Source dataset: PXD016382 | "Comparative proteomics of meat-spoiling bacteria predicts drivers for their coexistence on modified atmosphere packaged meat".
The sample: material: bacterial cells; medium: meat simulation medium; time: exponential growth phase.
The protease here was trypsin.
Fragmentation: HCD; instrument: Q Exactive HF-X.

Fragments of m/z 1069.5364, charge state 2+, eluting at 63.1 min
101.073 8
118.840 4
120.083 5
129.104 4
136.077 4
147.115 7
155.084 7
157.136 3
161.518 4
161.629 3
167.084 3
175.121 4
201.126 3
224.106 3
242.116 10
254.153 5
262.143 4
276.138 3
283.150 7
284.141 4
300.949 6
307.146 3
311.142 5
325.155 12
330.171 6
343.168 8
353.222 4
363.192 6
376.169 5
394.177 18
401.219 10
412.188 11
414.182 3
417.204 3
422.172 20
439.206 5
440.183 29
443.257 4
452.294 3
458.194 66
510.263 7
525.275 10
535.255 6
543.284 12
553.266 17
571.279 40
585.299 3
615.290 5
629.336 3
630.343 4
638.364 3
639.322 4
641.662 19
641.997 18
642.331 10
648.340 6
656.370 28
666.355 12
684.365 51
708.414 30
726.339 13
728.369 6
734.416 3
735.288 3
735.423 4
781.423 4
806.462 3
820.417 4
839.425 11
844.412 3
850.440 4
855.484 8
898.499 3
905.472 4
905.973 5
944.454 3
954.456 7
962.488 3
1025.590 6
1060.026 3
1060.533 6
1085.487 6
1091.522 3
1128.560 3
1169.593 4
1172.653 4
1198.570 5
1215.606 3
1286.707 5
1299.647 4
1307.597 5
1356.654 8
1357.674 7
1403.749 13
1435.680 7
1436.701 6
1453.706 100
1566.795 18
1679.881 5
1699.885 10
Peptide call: YFQPMNANFGLFPPLPER
Confidence: fairly high, 90%
Alternative assignments: none
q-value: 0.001
Protein: Methylenetetrahydrofolate--tRNA-(uracil-5-)-methyltransferase TrmFO (trmFO, A0AAW9K9R8)
Location: 393-410
Residues the ladder does not order: Y1-F2, P4-A7, G10-L11, P13-L15, P16-E17
Labelled peaks: imm(Q) at 101.073 | imm(F) at 120.083 | imm(Y) at 136.077 | y1 at 175.121 | a2 at 283.150 | b2 at 311.142 | y3 at 401.219 | b3-NH3 at 422.172 | b3 at 439.206 | y6 at 708.414 | y15++ at 850.440 | y7 at 855.484 | y16-H2O++ at 905.472 | y16-H2O++ isotope at 905.973 | y9 at 1025.590 | precursor-H2O++ at 1060.533 | y10 at 1172.653 | y11 at 1286.707 | y15 at 1699.885